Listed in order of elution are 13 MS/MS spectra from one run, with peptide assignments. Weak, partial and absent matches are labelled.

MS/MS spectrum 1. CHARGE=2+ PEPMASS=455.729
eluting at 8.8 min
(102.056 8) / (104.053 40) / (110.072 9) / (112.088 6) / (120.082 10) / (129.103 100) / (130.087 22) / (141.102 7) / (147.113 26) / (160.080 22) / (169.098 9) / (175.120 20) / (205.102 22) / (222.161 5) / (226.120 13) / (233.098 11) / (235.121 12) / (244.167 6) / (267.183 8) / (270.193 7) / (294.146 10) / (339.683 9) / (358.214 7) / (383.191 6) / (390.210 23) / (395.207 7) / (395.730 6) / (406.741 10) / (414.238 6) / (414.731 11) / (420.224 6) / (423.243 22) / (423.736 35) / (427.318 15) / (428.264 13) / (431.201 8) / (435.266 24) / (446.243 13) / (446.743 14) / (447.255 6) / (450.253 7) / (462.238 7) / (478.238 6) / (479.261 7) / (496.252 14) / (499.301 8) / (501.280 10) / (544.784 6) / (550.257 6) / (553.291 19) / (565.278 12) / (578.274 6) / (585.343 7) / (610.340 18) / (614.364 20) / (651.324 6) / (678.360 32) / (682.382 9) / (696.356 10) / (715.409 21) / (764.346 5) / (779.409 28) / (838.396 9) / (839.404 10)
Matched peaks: {"y1 +K": 147.113, "y2 +M[Oxidation]": 294.146, "y3 +R": 450.253, "y4 +D": 565.278, "y5 +L": 678.360, "y5++": 339.683, "y6 +T": 779.409, "y6++": 390.210, "b2 +MT": 233.098, "b6": 764.346, "y1-H2O": 129.103, "y1-NH3": 130.087, "y4-CH4SO": 501.280, "y5-CH4SO": 614.364, "y6-CH4SO": 715.409, "a2": 205.102, "immonium M": 104.053, "immonium R-NH3": 112.088}
Top hit: MTLDRM[Oxidation]K
Probability: 95%

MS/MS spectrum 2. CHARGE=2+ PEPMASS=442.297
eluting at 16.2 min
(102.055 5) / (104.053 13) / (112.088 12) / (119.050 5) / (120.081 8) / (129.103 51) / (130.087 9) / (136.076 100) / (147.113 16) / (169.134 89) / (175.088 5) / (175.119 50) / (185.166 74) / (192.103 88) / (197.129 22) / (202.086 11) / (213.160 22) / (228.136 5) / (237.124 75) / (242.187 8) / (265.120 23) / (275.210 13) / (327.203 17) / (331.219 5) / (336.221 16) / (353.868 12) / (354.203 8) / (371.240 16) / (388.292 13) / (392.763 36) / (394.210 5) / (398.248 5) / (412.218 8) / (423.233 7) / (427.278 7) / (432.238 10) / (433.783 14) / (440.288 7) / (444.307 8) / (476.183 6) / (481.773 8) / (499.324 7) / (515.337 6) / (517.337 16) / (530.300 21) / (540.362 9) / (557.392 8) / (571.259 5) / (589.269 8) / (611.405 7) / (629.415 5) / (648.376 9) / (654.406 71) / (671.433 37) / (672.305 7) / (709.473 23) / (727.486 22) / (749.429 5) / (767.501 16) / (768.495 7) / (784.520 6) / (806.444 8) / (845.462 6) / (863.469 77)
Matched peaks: {"y1 +R": 175.119, "y2 +R": 331.219, "y3 +I": 444.307, "y4 +L": 557.392, "y5 +N": 671.433, "y5++": 336.221, "y6 +I": 784.520, "y6++": 392.763, "b2 +VI": 213.160, "b3 +N": 327.203, "b4 +L": 440.288, "b6 +IR": 709.473, "y3-NH3": 427.278, "y4-NH3": 540.362, "y5-NH3": 654.406, "a2": 185.166, "p-NH3++": 433.783, "immonium R-NH3": 112.088}
Top hit: VINLIRR
Probability: 95%

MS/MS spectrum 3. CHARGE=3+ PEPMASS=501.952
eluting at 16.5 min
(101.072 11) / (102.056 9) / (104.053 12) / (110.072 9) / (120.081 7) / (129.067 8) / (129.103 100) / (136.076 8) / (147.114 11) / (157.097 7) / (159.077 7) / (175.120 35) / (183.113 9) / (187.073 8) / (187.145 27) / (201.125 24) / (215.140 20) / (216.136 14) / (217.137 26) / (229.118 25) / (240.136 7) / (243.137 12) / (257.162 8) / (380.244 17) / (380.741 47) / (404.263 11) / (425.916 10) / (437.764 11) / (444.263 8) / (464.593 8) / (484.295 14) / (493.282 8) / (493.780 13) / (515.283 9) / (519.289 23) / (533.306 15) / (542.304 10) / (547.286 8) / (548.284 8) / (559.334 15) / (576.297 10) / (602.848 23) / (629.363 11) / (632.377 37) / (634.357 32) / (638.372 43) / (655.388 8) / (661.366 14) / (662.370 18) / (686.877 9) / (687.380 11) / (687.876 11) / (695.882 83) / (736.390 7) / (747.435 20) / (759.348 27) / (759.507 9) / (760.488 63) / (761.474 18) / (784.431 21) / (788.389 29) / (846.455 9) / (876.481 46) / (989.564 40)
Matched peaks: no assignments
Top hit: unknown

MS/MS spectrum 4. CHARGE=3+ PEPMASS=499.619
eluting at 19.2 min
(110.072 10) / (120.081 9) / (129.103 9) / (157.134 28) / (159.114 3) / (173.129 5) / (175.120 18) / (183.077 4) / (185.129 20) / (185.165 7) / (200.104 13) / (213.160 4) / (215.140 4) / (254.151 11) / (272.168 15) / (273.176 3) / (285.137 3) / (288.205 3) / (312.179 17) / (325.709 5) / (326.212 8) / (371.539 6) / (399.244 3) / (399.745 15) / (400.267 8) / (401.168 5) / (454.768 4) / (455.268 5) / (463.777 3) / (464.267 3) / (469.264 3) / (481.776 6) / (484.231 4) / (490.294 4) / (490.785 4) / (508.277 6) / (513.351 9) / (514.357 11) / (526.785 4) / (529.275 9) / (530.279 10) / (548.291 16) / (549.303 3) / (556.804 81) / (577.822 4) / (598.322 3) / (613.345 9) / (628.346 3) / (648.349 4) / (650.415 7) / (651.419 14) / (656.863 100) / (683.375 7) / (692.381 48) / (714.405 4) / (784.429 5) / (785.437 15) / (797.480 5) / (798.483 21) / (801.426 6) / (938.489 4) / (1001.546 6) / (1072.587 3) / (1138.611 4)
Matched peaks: {"y1 +R": 175.120, "y2 +H": 312.179, "y8++": 508.277, "y9++ +P": 556.804, "y10++ +L": 613.345, "y11++ +S": 656.863, "y12++ +A": 692.381, "b2 +LA": 185.129, "y9-NH3++": 548.291, "y11-NH3++": 648.349, "y12-H2O++": 683.375, "b3-H2O": 254.151, "a2": 157.134, "immonium H": 110.072}
Top hit: LASLPGVYRVEHR
Probability: 99%

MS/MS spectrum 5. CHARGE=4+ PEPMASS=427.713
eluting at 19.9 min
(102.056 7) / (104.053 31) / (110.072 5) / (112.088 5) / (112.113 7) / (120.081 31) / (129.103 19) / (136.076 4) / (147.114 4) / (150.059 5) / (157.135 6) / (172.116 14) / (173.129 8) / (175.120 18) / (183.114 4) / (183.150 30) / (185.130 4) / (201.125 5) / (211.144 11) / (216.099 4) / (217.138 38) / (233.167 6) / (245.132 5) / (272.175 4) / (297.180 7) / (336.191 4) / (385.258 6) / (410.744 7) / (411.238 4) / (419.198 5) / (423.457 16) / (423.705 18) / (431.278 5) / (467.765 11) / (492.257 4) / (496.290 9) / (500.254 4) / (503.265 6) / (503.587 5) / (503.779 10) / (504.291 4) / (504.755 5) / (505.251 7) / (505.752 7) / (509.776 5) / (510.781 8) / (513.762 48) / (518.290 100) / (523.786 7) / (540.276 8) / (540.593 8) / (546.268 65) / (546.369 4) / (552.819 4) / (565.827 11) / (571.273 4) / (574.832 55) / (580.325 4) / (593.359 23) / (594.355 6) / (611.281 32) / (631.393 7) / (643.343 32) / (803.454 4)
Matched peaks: no assignments
Top hit: unassigned

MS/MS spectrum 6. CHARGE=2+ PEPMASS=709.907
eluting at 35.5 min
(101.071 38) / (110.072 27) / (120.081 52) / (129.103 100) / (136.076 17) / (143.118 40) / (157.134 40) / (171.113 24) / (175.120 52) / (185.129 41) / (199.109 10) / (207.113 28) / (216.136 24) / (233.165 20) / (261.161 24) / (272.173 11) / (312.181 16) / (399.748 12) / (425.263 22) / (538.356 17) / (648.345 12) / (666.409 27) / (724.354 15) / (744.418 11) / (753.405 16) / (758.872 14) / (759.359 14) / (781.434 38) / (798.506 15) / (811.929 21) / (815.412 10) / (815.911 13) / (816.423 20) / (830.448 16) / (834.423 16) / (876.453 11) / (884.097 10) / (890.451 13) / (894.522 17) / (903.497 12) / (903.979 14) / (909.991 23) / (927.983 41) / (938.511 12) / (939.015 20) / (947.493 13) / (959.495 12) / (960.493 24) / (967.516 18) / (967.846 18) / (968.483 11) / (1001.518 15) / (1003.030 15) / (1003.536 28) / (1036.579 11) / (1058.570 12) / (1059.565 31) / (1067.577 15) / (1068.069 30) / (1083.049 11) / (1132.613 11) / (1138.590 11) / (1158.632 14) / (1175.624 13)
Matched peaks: no assignments
Top hit: no peptide assigned

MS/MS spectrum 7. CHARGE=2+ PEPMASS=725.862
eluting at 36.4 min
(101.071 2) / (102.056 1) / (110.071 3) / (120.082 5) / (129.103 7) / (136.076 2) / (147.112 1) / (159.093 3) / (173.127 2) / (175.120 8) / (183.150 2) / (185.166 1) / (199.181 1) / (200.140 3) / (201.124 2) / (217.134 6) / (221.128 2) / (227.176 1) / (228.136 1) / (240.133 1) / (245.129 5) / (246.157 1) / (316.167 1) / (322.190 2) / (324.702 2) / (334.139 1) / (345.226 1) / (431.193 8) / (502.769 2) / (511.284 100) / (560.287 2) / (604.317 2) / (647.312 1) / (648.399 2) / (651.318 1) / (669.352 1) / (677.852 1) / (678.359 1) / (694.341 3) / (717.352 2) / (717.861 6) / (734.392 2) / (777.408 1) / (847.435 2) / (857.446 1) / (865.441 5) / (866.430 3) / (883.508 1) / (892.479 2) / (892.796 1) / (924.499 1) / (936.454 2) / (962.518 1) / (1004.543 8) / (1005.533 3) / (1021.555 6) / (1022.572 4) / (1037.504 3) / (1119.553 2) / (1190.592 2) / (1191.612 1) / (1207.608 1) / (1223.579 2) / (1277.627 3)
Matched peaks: no assignments
Top hit: no peptide assigned

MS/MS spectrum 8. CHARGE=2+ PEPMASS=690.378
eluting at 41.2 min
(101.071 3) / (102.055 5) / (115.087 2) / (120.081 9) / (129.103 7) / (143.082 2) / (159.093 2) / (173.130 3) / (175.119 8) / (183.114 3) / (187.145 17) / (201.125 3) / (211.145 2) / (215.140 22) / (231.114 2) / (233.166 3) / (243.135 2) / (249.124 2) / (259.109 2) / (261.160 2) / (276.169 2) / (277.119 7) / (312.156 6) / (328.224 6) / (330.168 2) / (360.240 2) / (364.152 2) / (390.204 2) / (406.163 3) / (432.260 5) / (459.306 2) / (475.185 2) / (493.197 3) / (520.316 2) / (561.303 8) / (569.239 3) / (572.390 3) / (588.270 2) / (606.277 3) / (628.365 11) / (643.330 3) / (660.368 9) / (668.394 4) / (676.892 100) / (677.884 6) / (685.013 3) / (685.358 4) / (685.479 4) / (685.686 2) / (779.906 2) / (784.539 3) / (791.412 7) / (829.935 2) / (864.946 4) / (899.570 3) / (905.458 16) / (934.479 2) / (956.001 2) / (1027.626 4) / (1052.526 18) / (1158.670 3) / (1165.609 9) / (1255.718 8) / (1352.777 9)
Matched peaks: no assignments
Top hit: no peptide assigned

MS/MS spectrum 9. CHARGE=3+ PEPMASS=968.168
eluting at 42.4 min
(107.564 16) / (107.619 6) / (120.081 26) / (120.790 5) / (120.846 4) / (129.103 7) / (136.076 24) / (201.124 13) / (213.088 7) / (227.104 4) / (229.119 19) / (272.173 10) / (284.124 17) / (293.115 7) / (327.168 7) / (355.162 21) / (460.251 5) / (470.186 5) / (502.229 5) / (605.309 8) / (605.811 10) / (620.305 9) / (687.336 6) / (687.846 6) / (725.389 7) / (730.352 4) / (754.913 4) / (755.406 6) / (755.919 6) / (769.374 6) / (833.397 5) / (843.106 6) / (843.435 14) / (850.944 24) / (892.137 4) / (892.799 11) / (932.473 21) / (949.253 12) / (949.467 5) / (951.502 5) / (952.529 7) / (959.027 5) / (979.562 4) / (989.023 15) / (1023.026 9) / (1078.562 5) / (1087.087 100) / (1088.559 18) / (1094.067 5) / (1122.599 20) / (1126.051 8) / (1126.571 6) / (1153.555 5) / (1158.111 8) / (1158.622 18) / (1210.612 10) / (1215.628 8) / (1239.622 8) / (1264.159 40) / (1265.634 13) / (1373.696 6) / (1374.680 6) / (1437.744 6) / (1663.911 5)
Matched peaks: {"y15++": 850.944, "y16++ +Y": 932.473, "y17++ +I": 989.023, "y19++ +PV": 1087.087, "y20++ +A": 1122.599, "y21++ +A": 1158.111, "y22++ +D": 1215.628, "y23++ +P": 1264.159, "y23+++": 843.106, "b2 +DL": 229.119, "b7": 730.352, "y1-H2O": 129.103, "y19-NH3++": 1078.562, "a2": 201.124, "int(PD)": 213.088, "int(PDA)": 284.124, "int(PDAA)": 355.162, "immonium F": 120.081, "immonium Y": 136.076, "y23+++ M+1": 843.435, "y21++ M+1": 1158.622}
Top hit: DLFPDAAPVIYPGENGLEMIREATRK
Probability: 90%

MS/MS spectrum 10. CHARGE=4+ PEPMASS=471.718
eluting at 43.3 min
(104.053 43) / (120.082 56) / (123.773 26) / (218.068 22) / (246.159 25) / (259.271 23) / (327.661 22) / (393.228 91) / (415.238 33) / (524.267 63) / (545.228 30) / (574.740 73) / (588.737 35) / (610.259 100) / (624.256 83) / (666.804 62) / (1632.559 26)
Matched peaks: no assignments
Top hit: none found

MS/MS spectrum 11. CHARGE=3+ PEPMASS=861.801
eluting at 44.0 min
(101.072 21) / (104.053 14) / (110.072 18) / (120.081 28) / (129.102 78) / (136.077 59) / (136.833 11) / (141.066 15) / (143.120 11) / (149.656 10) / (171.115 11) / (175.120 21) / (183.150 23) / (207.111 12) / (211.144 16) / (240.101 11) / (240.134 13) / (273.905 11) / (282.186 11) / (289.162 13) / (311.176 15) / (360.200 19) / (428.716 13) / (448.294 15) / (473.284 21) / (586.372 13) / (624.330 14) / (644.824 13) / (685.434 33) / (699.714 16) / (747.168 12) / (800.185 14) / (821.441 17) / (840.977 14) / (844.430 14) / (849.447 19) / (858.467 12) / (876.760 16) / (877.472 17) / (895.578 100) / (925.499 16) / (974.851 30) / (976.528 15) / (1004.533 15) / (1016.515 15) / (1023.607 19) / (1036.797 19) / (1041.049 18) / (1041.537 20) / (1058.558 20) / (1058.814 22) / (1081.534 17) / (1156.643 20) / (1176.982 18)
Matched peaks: {"y1 +R": 175.120, "y3 +GG": 289.162, "y4 +A": 360.200, "y5 +L": 473.284, "y6 +L": 586.372, "y7 +V": 685.434, "y9 +PI": 895.578, "y9++": 448.294, "b2-H2O": 141.066, "immonium Q": 101.072, "immonium Y": 136.077}
Top hit: GTNPEASIKALEAYDQPIVLLAGGR
Probability: 90%

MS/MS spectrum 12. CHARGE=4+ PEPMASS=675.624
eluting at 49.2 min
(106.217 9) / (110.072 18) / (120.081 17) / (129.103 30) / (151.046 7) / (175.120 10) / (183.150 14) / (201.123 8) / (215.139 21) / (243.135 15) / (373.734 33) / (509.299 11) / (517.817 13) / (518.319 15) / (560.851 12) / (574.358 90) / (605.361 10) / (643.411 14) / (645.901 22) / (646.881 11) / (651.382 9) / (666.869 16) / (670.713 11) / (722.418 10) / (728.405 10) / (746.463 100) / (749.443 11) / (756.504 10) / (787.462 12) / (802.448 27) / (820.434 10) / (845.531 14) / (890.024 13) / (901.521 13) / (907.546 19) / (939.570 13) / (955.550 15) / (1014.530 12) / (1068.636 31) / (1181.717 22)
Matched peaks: no assignments
Top hit: no confident match

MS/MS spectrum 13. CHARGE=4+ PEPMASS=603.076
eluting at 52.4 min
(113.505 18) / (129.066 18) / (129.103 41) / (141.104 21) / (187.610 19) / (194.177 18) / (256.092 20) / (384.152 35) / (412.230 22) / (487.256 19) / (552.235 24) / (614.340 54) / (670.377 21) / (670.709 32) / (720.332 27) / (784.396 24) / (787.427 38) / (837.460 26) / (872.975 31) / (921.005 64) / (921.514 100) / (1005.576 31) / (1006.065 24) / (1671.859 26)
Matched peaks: no assignments
Top hit: not identified

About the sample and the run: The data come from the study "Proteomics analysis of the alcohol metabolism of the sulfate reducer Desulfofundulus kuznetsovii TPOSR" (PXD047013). The sample was sourced from Desulfofundulus sp. TPOSR. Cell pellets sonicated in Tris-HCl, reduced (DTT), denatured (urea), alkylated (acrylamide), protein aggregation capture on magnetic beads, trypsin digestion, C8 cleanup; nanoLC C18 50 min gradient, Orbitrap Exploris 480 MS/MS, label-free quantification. The sample: strain: TPOSR (DSM 110707); genome: GCF_011393055.1; material: cells; treatment: lactate (20 mM) as electron donor; time: mid-exponential phase. Proteins were digested with trypsin. Fragmentation by HCD; spectra measured on Orbitrap Exploris 480.